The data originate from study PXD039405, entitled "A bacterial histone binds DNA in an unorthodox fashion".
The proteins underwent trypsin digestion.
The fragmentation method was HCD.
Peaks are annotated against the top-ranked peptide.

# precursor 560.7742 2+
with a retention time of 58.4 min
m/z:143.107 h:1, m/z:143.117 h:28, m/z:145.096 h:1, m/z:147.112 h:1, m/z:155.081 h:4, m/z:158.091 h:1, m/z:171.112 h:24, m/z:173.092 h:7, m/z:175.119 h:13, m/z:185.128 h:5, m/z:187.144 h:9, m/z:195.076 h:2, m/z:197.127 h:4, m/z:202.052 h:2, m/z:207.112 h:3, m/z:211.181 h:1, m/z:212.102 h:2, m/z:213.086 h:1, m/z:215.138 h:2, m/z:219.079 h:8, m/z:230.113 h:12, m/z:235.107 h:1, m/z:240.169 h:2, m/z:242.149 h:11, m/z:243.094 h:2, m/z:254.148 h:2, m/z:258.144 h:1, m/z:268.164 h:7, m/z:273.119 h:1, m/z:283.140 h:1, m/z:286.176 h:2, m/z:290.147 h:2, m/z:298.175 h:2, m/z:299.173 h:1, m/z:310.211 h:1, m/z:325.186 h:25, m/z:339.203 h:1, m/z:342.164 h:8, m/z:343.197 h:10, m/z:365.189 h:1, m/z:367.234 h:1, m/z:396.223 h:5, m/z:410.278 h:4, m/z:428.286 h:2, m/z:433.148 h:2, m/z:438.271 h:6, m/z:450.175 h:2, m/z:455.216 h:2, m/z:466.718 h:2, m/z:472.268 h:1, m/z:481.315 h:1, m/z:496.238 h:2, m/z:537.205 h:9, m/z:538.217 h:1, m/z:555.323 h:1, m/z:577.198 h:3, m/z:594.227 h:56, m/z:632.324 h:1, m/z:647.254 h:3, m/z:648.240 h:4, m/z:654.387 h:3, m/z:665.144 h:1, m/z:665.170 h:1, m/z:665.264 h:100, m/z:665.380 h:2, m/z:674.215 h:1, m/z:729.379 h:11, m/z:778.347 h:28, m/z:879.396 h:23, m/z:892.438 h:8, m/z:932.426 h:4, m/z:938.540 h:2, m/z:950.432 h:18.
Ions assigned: 175.119 is y1, 290.147 is y2, 450.175 is y3, 537.205 is y4, 594.227 is y5, 665.264 is y6, 778.347 is y7, 879.396 is y8, 950.432 is y9, 171.112 is b2, 242.149 is b3, 343.197 is b4, 158.091 is y1-NH3, 273.119 is y2-NH3, 433.148 is y3-NH3, 577.198 is y5-NH3, 647.254 is y6-H2O, 648.240 is y6-NH3, 932.426 is y9-H2O, 466.718 is y9-H2O^2+, 325.186 is b4-H2O, 438.271 is b5-H2O, 143.117 is a2, 145.096 is internal AT-CO, 155.081 is internal AT-H2O, 173.092 is internal AT, 185.128 is internal IA, 187.144 is internal TI-CO, 197.127 is internal TI-H2O, 215.138 is internal TI, 268.164 is internal IAT-H2O, 286.176 is internal IAT
Sequence: GIATIAGSC(cam)DR - confident, 99%
Mods: carbamidomethylation on C9 | Molecular formula: C44H77N15O17S | Theoretical neutral mass: 1119.5343 Da | Error: -0.4 ppm | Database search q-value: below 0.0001 | Organism: Bdellovibrio bacteriovorus | Residues whose order the peaks leave open: G1-I2